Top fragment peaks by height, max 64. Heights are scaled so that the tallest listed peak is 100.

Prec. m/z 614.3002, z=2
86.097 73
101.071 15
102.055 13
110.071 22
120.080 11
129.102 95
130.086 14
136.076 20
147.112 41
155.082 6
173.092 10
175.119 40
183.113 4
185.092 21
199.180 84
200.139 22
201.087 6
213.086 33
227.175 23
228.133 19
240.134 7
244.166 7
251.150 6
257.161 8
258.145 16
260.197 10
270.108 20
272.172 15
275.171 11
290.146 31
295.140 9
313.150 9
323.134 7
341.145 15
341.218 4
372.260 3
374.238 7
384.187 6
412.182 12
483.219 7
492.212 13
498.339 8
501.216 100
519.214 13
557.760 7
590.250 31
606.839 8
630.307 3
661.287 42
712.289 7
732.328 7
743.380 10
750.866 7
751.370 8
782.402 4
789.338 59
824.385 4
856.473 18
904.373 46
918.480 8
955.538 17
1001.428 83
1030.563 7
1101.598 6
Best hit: IIPDGAAANDDR
Probability: 99%
Alternative assignments: nothing close
Chemical formula: C50H82N16O20
Monoisotopic mass: 1226.5891 Da
Cleavages seen: 10 of 11
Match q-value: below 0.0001
Annotation: y10(2+) at 501.216 | a2 at 199.180 | y10 at 1001.428 | Imm-L/I at 86.097 | y8 at 789.338 | y9 at 904.373 | y6 at 661.287 | y1 at 175.119 | internal PD at 213.086 | y5 at 590.250 | y2 at 290.146 | b2 at 227.175 | internal PD-CO at 185.092 | internal PDG at 270.108 | internal PDGA at 341.145 | y4 at 519.214 | y10-H2O(2+) at 492.212 | internal PDGAA at 412.182 | y7 at 732.328 | internal PDGAAA at 483.219 | y11(2+) at 557.760

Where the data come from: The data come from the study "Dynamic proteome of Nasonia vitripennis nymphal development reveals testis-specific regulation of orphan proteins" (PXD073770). The analysed material came from Nasonia vitripennis. Cleavage enzyme: trypsin. Recorded on Q Exactive HF.